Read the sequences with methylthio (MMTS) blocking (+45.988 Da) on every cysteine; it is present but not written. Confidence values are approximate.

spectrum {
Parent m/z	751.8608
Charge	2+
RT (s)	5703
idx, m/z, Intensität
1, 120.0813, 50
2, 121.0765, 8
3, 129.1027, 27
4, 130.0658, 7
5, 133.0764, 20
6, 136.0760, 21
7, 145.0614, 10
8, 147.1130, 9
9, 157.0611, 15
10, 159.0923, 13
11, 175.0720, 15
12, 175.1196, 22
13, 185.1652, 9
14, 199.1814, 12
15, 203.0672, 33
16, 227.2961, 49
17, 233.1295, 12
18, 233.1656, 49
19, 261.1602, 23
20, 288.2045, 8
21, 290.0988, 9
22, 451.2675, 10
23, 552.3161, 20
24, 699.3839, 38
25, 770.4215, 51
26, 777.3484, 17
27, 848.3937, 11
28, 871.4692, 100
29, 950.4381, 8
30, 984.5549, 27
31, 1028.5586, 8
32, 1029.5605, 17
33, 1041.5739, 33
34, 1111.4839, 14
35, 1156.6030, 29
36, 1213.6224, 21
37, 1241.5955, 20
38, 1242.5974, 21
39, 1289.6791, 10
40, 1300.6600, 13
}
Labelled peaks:
y1 175.1196
y2 288.2045
y3 451.2675
y4 552.3161
y5 699.3839
y6 770.4215
y7 871.4692
y8 984.5549
y9 1041.5739
y10 1156.6030
y11 1213.6224
y12 1300.6600
b2 203.0672
b3 290.0988
a2 175.0720
int SG 145.0614
imm F 120.0813
imm Y 136.0760
Peptide: SDSGN(deam)GLTAFTYLR - 0.99
Mods: deamidation on N5
Calculated monoisotopic mass: 1501.7049 Da
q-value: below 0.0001
Precursor neutral mass: 1501.707 Da
Order not fixed by the main ion series: S1-D2

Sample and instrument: Origin (species): Arabidopsis thaliana. Conditions of this sample: strain: Col-0; material: seedlings, 7-day-old; extract: streptavidin pull-down of biotinylated proteins, on-bead trypsin digest. Digestion: trypsin. For these measurements the instrument was Orbitrap Exploris 480 and fragmentation was done by HCD.